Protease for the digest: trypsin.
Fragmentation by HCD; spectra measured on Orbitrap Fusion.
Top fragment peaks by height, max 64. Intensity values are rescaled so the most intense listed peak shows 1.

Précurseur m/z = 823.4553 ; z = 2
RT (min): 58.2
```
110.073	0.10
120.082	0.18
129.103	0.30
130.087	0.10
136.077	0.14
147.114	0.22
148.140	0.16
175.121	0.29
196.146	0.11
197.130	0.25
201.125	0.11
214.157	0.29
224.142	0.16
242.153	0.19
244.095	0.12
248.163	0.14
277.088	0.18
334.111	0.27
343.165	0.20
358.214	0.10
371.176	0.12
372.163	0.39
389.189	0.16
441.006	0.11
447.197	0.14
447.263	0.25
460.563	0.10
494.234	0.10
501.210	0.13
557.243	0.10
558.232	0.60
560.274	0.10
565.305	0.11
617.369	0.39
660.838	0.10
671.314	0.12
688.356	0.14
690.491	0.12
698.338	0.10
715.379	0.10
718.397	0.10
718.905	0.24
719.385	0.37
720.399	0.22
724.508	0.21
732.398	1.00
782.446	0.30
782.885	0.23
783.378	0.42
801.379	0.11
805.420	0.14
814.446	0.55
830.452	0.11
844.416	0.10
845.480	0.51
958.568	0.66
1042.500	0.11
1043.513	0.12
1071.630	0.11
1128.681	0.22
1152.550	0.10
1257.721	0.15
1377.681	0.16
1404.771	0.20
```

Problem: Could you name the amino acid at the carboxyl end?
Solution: Lysine [K].

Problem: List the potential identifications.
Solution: QIM(+15.99)EGILIN(+0.98)GIAQTK
Chance of being right: 0.99

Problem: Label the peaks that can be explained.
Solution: 147.114 -> y1, 248.163 -> y2, 447.263 -> y4, 617.369 -> y6, 732.398 -> y7, 845.480 -> y8, 958.568 -> y9, 1128.681 -> y11, 1257.721 -> y12, 242.153 -> b2, 389.189 -> b3, 129.103 -> y1-H2O, 130.087 -> y1-NH3, 358.214 -> y3-H2O, 224.142 -> b2-H2O, 371.176 -> b3-H2O, 372.163 -> b3-NH3, 501.210 -> b4-NH3, 557.243 -> b5-H2O, 558.232 -> b5-NH3, 671.314 -> b6-NH3, 214.157 -> a2, 814.446 -> precursor-H2O^2, 277.088 -> int(M(+15.99)E), 334.111 -> int(M(+15.99)EG), 447.197 -> int(IM(+15.99)EG)

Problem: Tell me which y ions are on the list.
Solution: y1, y2, y4, y6, y7, y8, y9, y11 and y12.

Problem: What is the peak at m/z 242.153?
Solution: m/z 242.153 = b2; the first 2 residues (QI), charge 1+.

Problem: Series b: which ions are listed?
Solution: b2 and b3.

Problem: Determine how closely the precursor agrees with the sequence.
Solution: By calculation the m/z is 823.4451, which means an error of +12.4 ppm.